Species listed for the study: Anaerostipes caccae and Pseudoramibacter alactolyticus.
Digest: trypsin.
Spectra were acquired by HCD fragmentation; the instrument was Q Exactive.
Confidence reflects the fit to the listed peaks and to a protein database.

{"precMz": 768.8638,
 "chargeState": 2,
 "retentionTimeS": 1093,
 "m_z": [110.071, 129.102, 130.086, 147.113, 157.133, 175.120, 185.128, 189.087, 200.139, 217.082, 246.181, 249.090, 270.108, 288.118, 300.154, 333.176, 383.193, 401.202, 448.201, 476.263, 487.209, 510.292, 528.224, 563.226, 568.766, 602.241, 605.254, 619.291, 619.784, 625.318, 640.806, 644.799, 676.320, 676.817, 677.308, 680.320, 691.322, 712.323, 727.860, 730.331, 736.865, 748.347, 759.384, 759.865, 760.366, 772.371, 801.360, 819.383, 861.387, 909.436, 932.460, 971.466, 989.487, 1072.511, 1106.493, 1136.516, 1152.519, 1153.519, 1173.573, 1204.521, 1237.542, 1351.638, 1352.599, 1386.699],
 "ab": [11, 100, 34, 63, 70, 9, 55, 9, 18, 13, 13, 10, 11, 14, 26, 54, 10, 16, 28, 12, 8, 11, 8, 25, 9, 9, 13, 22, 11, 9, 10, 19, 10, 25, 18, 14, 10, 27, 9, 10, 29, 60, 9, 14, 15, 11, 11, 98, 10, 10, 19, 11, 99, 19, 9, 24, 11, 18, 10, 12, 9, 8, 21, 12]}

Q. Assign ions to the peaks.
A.
129.102 y1-H2O
130.086 y1-NH3
147.113 y1
157.133 a2
185.128 b2
189.087 int. DT-CO
217.082 int. DT
249.090 int. TM(ox)
270.108 int. ADT-H2O
288.118 int. ADT
300.154 b3
333.176 y3
383.193 b4-H2O
401.202 b4
448.201 y4
563.226 y5
568.766 y11 2+
605.254 b6
619.291 y12 2+
680.320 y14-CH4SO 2+
691.322 y6
712.323 y14 2+
730.331 y7-H2O
736.865 precursor-CH4SO 2+
748.347 y7
759.865 precursor-H2O 2+
760.366 precursor-H2O 2+ isotope
801.360 y8-H2O
819.383 y8
932.460 y9
971.466 y10-H2O
989.487 y10
1072.511 b11-NH3
1136.516 y11
1173.573 y12-CH4SO
1352.599 y13

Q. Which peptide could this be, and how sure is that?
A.
* IADTM(ox)GLAGKDDGEK | 0.99

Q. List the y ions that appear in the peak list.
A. y1, y3, y4, y5, y6, y7, y8, y9, y10, y11, y12, y13 and y14.